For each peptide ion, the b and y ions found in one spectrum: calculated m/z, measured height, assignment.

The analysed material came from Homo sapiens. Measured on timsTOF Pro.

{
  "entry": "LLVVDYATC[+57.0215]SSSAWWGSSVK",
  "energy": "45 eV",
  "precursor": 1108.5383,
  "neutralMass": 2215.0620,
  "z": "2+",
  "mz": [425.312, 663.346, 703.403, 774.440, 849.425, 875.487, 1007.495, 1181.559, 1209.582, 1341.589, 1367.651, 1442.637],
  "I": [100, 63, 79, 70, 58, 59, 42, 61, 100, 42, 29, 42],
  "label": ["b4", "y6", "b6", "b7", "y7", "b8", "y9", "y11", "b11", "y12", "b13", "y13"]
}

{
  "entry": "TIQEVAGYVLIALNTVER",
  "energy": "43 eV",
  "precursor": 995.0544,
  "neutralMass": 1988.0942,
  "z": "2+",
  "mz": [472.240, 504.278, 571.309, 618.321, 642.346, 699.367, 731.405, 802.442, 862.430, 915.526, 961.499, 1028.610, 1074.583, 1127.678, 1187.667, 1258.704, 1347.763],
  "I": [59, 31, 67, 37, 60, 100, 27, 53, 49, 39, 42, 34, 39, 13, 74, 34, 64],
  "label": ["b4", "y4", "b5", "y5", "b6", "b7", "y6", "y7", "b8", "y8", "b9", "y9", "b10", "y10", "b11", "b12", "y12"]
}

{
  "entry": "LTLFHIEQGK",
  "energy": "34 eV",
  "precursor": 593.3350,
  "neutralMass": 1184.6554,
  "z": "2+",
  "mz": [332.193, 461.235, 574.320, 612.350, 711.378, 725.434, 854.477, 858.447, 971.531, 982.536, 1072.579],
  "I": [94, 79, 78, 100, 63, 70, 29, 44, 46, 81, 54],
  "label": ["y3", "y4", "y5", "b5", "y6", "b6", "b7", "y7", "y8", "b8", "y9"]
}

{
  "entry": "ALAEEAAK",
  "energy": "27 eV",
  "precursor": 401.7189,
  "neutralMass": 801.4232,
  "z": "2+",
  "mz": [289.187, 418.230, 547.272, 618.309, 731.393],
  "I": [34, 44, 74, 100, 36],
  "label": ["y3", "y4", "y5", "y6", "y7"]
}

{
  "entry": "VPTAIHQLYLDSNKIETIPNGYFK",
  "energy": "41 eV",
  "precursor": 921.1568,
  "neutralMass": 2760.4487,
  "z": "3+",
  "mz": [197.128, 482.297, 512.285, 619.356, 626.340, 628.309, 725.362, 747.415, 755.899, 847.467, 860.499, 939.493, 951.486, 1068.536, 1251.673],
  "I": [78, 35, 50, 62, 100, 70, 45, 51, 69, 67, 35, 18, 16, 54, 27],
  "label": ["b2", "b5", "b9(2+)", "b6", "b11(2+)", "y5", "y6", "b7", "y13(2+)", "b15(2+)", "b8", "y8", "y16(2+)", "y9", "b11"]
}

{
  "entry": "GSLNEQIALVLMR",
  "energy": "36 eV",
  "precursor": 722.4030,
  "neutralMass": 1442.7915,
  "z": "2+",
  "mz": [306.159, 372.188, 419.243, 501.230, 518.312, 629.289, 631.396, 702.433, 742.373, 813.410, 815.517, 926.494, 943.576, 1025.563, 1072.618, 1186.661, 1269.687],
  "I": [19, 20, 100, 28, 40, 25, 54, 71, 20, 29, 54, 15, 48, 18, 31, 20, 24],
  "label": ["y2", "b4", "y3", "b5", "y4", "b6", "y5", "y6", "b7", "b8", "y7", "b9", "y8", "b10", "y9", "y10", "b12"]
}

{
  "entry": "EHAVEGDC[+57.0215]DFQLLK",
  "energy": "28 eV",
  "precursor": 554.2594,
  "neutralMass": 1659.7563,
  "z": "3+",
  "mz": [260.197, 267.109, 338.146, 369.656, 373.281, 437.214, 501.340, 566.257, 580.719, 623.278, 644.749, 648.408, 701.291, 738.305, 763.435, 898.336, 923.466, 1013.363, 1038.492, 1160.431, 1288.490],
  "I": [30, 50, 34, 36, 18, 77, 55, 42, 46, 29, 40, 98, 35, 61, 100, 21, 32, 50, 25, 47, 19],
  "label": ["y2", "b2", "b3", "b7(2+)", "y3", "b4", "y4", "b5", "b10(2+)", "b6", "b11(2+)", "y5", "b12(2+)", "b7", "y6", "b8", "y7", "b9", "y8", "b10", "b11"]
}

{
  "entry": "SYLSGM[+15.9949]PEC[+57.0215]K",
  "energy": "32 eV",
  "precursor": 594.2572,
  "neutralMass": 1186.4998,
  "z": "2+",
  "mz": [307.143, 364.187, 436.186, 533.239, 737.296, 824.328, 937.412],
  "I": [79, 38, 100, 85, 43, 86, 81],
  "label": ["y2", "b3", "y3", "y4", "y6", "y7", "y8"]
}

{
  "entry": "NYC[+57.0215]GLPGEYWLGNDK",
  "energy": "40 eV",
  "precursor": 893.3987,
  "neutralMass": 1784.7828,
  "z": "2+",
  "mz": [262.140, 278.114, 376.183, 433.204, 438.144, 495.166, 546.288, 608.250, 705.302, 732.367, 762.324, 891.367, 895.431, 1024.473, 1054.430, 1081.495, 1178.548, 1240.509, 1291.632, 1348.653, 1353.593, 1508.684],
  "I": [12, 14, 14, 20, 22, 33, 23, 73, 32, 27, 16, 8, 24, 13, 17, 15, 100, 10, 8, 12, 8, 11],
  "label": ["y2", "b2", "y3", "y4", "b3", "b4", "y5", "b5", "b6", "y6", "b7", "b8", "y7", "y8", "b9", "y9", "y10", "b10", "y11", "y12", "b11", "y13"]
}

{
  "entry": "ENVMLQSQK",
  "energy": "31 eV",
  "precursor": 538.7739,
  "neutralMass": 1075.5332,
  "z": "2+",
  "mz": [343.161, 362.203, 603.346, 734.387, 833.455, 947.498],
  "I": [66, 62, 85, 44, 100, 56],
  "label": ["b3", "y3", "y5", "y6", "y7", "y8"]
}

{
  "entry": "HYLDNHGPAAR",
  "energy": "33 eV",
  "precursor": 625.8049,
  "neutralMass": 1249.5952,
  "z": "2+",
  "mz": [414.246, 529.241, 608.326, 722.369, 780.342, 950.480, 1113.544],
  "I": [100, 25, 85, 79, 31, 73, 51],
  "label": ["y4", "b4", "y6", "y7", "b6", "y9", "y10"]
}

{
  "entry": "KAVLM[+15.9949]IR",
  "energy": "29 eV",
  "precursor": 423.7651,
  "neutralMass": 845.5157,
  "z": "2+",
  "mz": [288.203, 299.208, 435.238, 548.323, 647.391, 718.428],
  "I": [79, 100, 57, 45, 53, 65],
  "label": ["y2", "b3", "y3", "y4", "y5", "y6"]
}

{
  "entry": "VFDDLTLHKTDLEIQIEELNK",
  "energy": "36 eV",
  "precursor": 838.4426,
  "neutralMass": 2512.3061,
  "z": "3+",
  "mz": [247.144, 374.240, 437.237, 503.282, 535.287, 632.325, 643.325, 691.330, 699.867, 745.409, 764.388, 820.930, 855.457, 873.468, 884.959, 911.999, 986.552, 1019.065, 1070.544, 1127.086, 1134.092, 1184.108, 1207.626],
  "I": [55, 30, 28, 19, 49, 37, 70, 42, 100, 31, 38, 43, 30, 35, 32, 62, 42, 43, 60, 70, 61, 45, 61],
  "label": ["b2", "y3", "y7(2+)", "y4", "b9(2+)", "y5", "b11(2+)", "b6", "b12(2+)", "y6", "b13(2+)", "b14(2+)", "y14(2+)", "y7", "b15(2+)", "y15(2+)", "y8", "y17(2+)", "b18(2+)", "b19(2+)", "y19(2+)", "b20(2+)", "y20(2+)"]
}